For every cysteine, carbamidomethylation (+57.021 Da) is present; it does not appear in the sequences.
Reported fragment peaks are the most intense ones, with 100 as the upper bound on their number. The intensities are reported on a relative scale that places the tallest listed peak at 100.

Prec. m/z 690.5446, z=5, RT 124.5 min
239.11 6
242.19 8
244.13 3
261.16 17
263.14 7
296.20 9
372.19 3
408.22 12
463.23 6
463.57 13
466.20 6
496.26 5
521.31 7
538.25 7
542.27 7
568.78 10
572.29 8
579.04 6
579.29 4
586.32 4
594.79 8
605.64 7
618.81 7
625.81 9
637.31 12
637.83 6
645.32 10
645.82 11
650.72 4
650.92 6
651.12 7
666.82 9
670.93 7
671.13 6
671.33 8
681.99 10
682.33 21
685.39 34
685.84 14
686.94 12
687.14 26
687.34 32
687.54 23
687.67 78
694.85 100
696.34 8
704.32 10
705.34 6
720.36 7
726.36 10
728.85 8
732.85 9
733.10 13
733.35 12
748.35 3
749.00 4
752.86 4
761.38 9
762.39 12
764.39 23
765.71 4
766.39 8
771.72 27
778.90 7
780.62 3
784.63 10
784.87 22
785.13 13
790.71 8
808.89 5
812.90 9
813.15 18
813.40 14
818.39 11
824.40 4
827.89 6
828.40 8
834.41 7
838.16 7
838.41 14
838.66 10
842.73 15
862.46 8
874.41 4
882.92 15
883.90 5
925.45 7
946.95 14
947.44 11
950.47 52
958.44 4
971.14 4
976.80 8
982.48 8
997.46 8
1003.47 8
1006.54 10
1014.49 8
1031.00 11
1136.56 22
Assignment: VTLKQDTHGVGHDPAKEFTNHWWNELFNK
Reliability: confident
Elemental formula: C157H226N44O45
Monoisotopic mass: 3447.6749 Da
Share of listed intensity explained: 50%
Cleavages seen: 15 of 28
From protein: G patch domain-containing protein 4 (GPATCH4, Q5T3I0)
Location: 43-71
Species: Homo sapiens
Stretches of unproven order: V1-D6, T7-H8, G9-V10, G11-D13, F18-N20, N24-E25, N28-K29
Peak annotations:
261.16  y2
408.22  y3
521.31  y4
764.39  y6
950.47  y7
1136.56  y8
568.78  y8^2
637.31  y9^2
818.39  y12^2
882.92  y13^2
946.95  y14^2
982.48  y15^2
1031.00  y16^2
687.67  y16^3
790.71  y19^3
842.73  y21^3
685.39  b6
694.85  b13^2
463.57  b13^3
778.90  b15^2
771.72  b21^3
976.80  b25^3
1014.49  b26^3
244.13  y2-NH3
296.20  b3-H2O
685.84  b13-H2O^2
686.94  precursor-H2O^5
687.14  precursor-NH3^5
239.11  int TH
242.19  int LK
372.19  int KQD

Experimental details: Sample species: Homo sapiens. Experimental condition: strain: HEK293T; material: cells. Digest: trypsin. Note that fragmentation was by HCD.